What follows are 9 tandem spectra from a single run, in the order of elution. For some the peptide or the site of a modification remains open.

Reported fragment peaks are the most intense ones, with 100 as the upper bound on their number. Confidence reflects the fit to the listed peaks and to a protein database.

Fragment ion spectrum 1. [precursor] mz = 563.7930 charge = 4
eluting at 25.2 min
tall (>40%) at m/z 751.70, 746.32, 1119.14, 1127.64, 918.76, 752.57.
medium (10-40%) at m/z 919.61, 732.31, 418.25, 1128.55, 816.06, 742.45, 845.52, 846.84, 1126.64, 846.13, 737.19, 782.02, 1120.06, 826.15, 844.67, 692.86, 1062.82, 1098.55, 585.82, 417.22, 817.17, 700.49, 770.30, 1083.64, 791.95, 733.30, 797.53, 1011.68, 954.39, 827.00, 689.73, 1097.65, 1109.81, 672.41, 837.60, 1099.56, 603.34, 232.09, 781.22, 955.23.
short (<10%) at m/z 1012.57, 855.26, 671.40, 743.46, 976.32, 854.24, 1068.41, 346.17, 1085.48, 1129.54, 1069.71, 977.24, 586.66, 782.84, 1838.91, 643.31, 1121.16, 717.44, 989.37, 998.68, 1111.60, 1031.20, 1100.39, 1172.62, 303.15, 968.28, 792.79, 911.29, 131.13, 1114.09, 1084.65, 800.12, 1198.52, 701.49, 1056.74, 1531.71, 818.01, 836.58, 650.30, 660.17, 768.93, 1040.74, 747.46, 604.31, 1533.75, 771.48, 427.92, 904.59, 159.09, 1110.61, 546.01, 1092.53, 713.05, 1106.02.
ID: none found

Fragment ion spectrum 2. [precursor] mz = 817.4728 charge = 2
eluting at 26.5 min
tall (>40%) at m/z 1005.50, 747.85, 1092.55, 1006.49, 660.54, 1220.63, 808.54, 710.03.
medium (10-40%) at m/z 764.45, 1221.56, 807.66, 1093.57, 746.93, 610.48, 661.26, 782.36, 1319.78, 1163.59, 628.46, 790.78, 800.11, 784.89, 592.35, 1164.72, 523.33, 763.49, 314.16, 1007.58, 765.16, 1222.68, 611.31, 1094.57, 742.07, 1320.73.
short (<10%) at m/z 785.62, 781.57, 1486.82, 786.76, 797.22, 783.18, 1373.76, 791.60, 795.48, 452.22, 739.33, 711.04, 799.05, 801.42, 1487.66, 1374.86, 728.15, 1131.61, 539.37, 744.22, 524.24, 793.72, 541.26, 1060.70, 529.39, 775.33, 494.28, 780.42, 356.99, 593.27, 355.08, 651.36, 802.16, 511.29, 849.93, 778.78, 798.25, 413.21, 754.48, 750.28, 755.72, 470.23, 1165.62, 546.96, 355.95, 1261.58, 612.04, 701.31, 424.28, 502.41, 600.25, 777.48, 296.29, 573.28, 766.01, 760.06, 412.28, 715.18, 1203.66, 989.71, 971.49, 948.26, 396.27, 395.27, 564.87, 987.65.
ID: not identified

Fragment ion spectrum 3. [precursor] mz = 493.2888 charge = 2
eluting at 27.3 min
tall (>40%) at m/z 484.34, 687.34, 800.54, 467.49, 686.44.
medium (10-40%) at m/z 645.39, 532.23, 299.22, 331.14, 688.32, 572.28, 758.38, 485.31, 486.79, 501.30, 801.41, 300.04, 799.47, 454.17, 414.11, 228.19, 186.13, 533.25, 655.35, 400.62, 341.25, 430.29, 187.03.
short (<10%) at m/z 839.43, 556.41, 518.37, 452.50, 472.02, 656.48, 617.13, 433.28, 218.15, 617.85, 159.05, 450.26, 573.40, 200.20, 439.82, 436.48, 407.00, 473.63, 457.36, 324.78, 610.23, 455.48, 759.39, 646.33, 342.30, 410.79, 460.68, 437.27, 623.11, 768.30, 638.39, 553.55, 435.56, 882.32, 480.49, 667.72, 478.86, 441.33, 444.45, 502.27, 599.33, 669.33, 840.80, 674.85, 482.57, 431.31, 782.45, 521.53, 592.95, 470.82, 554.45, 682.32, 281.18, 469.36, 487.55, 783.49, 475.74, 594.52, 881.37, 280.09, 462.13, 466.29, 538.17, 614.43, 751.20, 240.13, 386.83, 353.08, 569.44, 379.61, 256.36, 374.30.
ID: LNIIVEER
Reliability: 0.35
Other candidates: QVQEALVAK (0.20); INGSIPSVAK (0.15)
More than one peptide fits the precursor and some of the fragments.
Peak identities for the first candidate: 433.28 y(3); 532.23 y(4); 645.39 y(5); 758.38 y(6); 228.19 b(2); 341.25 b(3); 454.17 b(4); 682.32 b(6); 200.20 a(2); 484.34 precursor-H2O^2; 533.25 y(4) 13C; 646.33 y(5) 13C; 759.39 y(6) 13C

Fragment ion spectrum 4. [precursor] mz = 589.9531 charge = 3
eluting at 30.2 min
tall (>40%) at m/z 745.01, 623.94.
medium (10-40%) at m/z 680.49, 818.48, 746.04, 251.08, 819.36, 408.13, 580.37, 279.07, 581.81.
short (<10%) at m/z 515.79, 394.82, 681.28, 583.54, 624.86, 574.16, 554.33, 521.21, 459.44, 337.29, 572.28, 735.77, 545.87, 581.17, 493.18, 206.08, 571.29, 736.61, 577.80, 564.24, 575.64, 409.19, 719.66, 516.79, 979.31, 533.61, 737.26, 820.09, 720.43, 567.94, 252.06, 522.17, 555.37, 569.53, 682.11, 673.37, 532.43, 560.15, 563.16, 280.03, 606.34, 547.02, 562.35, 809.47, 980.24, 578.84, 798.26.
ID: unidentified

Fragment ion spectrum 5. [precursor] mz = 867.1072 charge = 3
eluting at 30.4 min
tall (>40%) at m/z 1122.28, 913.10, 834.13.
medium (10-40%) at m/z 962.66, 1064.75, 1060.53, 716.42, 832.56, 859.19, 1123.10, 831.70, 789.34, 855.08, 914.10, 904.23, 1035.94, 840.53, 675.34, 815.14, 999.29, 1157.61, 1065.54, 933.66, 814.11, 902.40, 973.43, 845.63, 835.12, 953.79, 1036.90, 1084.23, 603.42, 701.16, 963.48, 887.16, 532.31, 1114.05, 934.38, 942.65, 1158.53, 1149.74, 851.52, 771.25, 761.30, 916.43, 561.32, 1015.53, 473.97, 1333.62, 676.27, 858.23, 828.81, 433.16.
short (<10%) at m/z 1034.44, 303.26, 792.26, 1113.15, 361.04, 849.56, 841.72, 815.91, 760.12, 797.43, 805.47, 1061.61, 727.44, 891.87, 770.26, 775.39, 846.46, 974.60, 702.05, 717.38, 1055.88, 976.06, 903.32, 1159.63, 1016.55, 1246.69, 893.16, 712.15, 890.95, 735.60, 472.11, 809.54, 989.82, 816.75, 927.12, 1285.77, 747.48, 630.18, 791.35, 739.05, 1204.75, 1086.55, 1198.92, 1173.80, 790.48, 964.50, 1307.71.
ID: none found

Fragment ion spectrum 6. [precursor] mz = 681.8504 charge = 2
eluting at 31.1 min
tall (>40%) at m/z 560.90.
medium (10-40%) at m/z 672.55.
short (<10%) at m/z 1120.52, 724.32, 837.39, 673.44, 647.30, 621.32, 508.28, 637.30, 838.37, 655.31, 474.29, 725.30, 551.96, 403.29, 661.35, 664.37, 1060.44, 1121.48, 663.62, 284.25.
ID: none found

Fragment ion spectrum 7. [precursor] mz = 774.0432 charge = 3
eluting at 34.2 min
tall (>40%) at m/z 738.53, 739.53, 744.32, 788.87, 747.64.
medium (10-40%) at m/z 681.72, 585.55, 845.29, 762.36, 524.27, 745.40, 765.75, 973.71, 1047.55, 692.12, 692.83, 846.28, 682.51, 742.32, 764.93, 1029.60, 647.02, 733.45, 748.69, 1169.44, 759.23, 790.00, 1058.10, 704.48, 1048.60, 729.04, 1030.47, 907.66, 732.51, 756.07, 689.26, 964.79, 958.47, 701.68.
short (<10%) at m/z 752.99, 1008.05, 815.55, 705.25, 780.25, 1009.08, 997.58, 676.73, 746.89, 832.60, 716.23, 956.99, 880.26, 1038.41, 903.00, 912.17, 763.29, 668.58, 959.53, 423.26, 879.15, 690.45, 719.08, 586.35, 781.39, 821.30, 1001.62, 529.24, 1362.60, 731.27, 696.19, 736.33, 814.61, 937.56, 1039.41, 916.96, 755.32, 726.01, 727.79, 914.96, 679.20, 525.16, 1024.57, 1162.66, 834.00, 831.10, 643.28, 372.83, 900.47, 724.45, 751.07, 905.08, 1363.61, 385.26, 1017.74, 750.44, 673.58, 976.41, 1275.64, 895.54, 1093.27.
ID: unassigned

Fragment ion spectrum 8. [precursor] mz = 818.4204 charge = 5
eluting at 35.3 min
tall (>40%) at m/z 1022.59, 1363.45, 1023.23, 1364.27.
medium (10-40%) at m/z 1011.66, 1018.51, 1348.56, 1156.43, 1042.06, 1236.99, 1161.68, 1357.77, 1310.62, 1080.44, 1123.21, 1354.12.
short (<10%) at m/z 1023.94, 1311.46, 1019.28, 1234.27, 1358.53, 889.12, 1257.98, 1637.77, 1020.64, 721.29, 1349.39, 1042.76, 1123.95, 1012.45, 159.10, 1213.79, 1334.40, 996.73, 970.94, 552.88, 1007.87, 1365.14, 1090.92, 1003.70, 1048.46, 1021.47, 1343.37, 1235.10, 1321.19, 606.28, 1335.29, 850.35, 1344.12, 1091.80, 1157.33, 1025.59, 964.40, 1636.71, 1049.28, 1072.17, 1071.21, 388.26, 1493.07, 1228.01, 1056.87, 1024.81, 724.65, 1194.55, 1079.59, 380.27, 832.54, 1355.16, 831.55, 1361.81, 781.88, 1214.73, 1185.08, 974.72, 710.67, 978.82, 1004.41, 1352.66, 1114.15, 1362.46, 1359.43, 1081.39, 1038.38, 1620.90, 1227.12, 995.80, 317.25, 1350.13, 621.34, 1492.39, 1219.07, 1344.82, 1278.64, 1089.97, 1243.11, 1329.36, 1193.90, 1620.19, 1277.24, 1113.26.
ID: not identified

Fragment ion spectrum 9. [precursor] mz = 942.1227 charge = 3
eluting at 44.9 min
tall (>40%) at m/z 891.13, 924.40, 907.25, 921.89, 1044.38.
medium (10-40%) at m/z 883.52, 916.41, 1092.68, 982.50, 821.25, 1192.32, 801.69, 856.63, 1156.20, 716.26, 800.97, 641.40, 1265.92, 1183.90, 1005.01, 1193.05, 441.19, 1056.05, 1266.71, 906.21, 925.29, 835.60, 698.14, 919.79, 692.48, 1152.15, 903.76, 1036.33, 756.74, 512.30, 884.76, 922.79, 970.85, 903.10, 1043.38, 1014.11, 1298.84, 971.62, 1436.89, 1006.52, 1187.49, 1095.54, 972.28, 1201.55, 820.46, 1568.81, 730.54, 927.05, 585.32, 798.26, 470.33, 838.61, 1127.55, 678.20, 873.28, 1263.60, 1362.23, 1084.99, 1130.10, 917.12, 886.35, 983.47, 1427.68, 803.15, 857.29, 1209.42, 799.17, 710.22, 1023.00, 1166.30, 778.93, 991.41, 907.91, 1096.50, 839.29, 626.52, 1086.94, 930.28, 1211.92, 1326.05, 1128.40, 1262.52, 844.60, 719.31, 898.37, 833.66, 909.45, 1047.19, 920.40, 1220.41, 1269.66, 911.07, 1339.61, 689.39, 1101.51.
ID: unassigned

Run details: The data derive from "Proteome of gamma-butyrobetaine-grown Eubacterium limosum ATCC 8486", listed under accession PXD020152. The sample was sourced from Eubacterium limosum. Proteome of Eubacterium limosum grown on gamma-butyrobetaine to identify enzymes for its demethylation. Four biological replicate cultures were analyzed; comparison to lactate-grown cells comes from earlier datasets. Conditions of this sample: strain: ATCC 8486; genome: CP019962.1; material: cells; treatment: gamma-butyrobetaine as growth substrate; dose: 50 mM; medium: defined anaerobic low salt medium. Protein digestion was performed with trypsin. For these measurements the instrument was Orbitrap Fusion. MS2 resolution: low (0.5 m/z tolerance).